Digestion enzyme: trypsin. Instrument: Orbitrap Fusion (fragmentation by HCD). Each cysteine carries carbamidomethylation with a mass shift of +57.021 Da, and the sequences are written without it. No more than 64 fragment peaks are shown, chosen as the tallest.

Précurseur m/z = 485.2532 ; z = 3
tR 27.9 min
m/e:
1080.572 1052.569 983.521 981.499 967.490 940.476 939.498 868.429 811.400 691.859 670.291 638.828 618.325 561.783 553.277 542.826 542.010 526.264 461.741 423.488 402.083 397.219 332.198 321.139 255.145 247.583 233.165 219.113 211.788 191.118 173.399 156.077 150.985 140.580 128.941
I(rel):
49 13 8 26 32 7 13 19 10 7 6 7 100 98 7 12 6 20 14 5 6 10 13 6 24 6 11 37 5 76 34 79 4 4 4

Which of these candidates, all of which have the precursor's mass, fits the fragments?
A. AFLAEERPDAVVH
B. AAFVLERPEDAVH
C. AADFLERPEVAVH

Answer: A (AFLAEERPDAVVH).

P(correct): 99%
Ion assignments: {"y11++": 618.325, "y10++": 561.783, "y1": 156.077, "a2": 191.118, "b2": 219.113, "y2": 255.145, "y9++": 526.264, "y8++": 461.741, "b3": 332.198, "y7++": 397.219, "y12++": 691.859}